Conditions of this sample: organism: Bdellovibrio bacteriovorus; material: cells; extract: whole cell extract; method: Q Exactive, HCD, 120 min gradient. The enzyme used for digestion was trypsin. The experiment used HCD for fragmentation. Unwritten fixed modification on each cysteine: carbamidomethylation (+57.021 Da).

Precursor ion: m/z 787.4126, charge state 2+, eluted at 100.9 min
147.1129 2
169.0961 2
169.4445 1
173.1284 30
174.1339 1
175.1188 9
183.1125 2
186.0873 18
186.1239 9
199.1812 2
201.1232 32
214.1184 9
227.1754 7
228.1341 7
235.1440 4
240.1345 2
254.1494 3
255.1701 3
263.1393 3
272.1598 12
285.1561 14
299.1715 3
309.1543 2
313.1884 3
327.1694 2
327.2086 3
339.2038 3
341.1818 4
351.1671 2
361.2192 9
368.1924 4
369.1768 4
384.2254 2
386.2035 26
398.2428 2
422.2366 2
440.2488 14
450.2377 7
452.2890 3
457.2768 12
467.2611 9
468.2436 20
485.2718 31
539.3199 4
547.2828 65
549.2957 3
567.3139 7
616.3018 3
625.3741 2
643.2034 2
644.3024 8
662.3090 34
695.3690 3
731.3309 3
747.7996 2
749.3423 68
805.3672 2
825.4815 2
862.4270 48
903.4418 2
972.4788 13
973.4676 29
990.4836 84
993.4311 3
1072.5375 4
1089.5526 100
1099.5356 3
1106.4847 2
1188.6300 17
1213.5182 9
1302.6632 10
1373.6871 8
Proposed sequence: SLANVVQLSN(deam)GESVR (99%)
Mass error: -0.1 ppm
Matched intensity: 83%
Bond coverage: 11 of 14
Residues whose order the peaks leave open: S1-L2, G11-E12, S13-V14
Ions assigned: {"173.1284": "a2", "174.1339": "a2 isotope", "175.1188": "y1", "183.1125": "b2-H2O", "186.0873": "int(AN)", "186.1239": "int(NV-CO)", "201.1232": "b2", "214.1184": "int(NV)", "228.1341": "int(VQ)", "254.1494": "b3-H2O", "272.1598": "b3", "285.1561": "int(ANV)", "299.1715": "int(LAN)", "313.1884": "int(NVV)", "361.2192": "y3", "368.1924": "b4-H2O", "369.1768": "b4-NH3", "384.2254": "int(ANVV)", "386.2035": "b4", "398.2428": "int(LANV)", "457.2768": "a5", "467.2611": "b5-H2O", "468.2436": "b5-NH3", "485.2718": "b5", "547.2828": "y5", "567.3139": "b6-NH3", "644.3024": "y6-H2O", "662.3090": "y6", "695.3690": "b7-NH3", "731.3309": "y7-H2O", "749.3423": "y7", "825.4815": "b8", "862.4270": "y8", "972.4788": "y9-H2O", "990.4836": "y9", "1089.5526": "y10", "1188.6300": "y11", "1302.6632": "y12"}